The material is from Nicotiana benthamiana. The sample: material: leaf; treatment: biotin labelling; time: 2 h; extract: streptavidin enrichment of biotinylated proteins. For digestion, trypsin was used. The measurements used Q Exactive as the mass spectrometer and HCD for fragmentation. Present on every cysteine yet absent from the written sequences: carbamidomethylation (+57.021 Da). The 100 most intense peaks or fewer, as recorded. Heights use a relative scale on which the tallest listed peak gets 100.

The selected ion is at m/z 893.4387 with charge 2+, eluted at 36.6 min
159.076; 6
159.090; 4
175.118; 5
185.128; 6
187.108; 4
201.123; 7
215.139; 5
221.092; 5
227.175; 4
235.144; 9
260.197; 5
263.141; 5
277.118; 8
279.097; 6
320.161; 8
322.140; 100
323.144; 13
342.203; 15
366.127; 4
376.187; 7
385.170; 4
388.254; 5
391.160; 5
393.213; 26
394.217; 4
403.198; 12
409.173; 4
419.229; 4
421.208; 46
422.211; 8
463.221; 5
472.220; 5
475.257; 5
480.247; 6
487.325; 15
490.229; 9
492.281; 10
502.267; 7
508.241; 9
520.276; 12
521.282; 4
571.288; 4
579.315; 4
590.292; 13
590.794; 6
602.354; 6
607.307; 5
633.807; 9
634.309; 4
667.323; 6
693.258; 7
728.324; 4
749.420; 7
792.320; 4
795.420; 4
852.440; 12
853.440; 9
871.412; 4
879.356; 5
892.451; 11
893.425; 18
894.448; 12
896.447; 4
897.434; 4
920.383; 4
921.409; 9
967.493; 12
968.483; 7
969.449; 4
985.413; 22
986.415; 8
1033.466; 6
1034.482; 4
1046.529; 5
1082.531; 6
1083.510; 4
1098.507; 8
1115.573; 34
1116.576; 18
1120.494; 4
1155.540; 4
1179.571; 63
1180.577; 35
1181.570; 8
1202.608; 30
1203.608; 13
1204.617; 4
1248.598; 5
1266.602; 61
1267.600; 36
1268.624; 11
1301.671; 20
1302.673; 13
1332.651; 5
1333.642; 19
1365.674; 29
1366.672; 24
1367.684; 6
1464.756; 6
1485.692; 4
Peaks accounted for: 260.197 = y2, 388.254 = y3, 487.325 = y4, 602.354 = y5, 749.420 = y6, 896.447 = y7, 967.493 = y8, 1082.531 = y9, 1179.571 = y10, 590.292 = y10++, 1266.602 = y11, 633.807 = y11++, 1365.674 = y12, 1464.756 = y13, 159.076 = b2, 322.140 = b3, 421.208 = b4, 520.276 = b5, 607.307 = b6, 1115.573 = y10-CH4SO, 1202.608 = y11-CH4SO, 1248.598 = y11-H2O, 1301.671 = y12-CH4SO, 403.198 = b4-H2O, 502.267 = b5-H2O, 393.213 = a4, 492.281 = a5, 579.315 = a6, 187.108 = internal VS, 221.092 = internal GY, 235.144 = internal YV-CO, 263.141 = internal YV, 320.161 = internal GYV, 419.229 = internal GYVV, 490.229 = internal FDVQ, 693.258 = internal PDAM(+15.99)FD, 323.144 = b3 M+1, 394.217 = a4 M+1, 422.211 = b4 M+1, 521.282 = b5 M+1, 590.794 = y10++ M+1, 634.309 = y11++ M+1, 1116.576 = y10-CH4SO M+1, 1180.577 = y10 M+1, 1181.570 = y10 M+2, 1203.608 = y11-CH4SO M+1, 1204.617 = y11-CH4SO M+2, 1267.600 = y11 M+1, 1302.673 = y12-CH4SO M+1, 1366.672 = y12 M+1, 1367.684 = y12 M+2
ID: TGYVVSPDAM(+15.99)FDVQIK [99%]
PTMs: oxidation on M10
Bond coverage: 13 of 15
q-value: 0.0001
Residues whose order the peaks leave open: T1-G2, I15-K16